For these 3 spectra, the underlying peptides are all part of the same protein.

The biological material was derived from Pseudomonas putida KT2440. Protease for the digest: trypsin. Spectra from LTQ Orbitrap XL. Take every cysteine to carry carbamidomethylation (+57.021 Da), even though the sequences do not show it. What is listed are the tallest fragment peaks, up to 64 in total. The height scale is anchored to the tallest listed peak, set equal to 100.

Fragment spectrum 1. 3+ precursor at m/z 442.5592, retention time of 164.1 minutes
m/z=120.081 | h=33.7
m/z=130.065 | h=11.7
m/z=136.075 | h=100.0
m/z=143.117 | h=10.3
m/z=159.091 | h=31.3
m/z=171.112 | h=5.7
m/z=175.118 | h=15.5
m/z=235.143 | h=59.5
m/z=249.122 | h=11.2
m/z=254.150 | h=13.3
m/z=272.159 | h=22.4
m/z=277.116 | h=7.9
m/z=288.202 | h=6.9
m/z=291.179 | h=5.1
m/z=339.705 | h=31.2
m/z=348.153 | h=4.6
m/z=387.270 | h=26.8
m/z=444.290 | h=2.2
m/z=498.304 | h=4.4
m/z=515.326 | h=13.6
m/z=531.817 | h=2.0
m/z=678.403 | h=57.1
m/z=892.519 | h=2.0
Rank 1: FEAYNWQVIR
Confidence: secure
Alternatives: n/a
Fragment assignments:
mz,ion
120.081,immonium F
136.075,immonium Y
159.091,immonium W
175.118,y1
249.122,a2
277.116,b2
288.202,y2
348.153,b3
387.270,y3
498.304,y4-17
515.326,y4

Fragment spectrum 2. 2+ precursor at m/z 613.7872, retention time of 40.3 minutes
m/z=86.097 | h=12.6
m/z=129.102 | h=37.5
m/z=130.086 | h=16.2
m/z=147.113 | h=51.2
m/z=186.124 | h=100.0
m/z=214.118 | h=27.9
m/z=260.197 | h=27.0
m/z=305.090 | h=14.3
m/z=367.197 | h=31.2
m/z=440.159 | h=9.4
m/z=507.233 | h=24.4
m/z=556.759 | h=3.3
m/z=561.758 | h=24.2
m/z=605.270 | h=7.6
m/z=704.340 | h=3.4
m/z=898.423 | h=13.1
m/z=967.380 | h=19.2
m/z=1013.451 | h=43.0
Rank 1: NVDGHDAEEIK
Confidence: secure
Alternatives: n/a
Fragment assignments:
mz,ion
86.097,immonium L/I
129.102,y1-18
130.086,y1-17
147.113,y1
186.124,a2
214.118,b2
260.197,y2
507.233,y9^2
556.759,y10^2
605.270,precursor-17^2
704.340,y6
898.423,y8
967.380,b9
1013.451,y9

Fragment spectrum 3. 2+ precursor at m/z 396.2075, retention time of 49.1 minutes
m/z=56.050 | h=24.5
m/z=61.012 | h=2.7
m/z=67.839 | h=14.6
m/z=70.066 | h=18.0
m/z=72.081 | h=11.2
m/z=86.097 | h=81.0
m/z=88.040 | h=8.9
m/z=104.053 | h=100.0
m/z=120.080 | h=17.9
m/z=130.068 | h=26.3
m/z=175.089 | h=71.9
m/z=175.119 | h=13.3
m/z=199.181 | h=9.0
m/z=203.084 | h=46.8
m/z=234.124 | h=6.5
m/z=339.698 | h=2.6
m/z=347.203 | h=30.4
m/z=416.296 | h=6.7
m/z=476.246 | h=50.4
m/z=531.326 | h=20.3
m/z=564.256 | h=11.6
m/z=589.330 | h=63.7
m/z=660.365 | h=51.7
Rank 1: MAIETAR
Confidence: secure
Alternatives: n/a
Fragment assignments:
mz,ion
86.097,immonium L/I
104.053,immonium M
175.089,a2
175.119,y1
203.084,b2
347.203,y3
476.246,y4
589.330,y5
660.365,y6

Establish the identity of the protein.
Transketolase (tktA, Q88D62).

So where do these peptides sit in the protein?
FEAYNWQVIR (205-214), NVDGHDAEEIK (215-225), MAIETAR (226-232).

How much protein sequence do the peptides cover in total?
28 out of 665 residues (4%).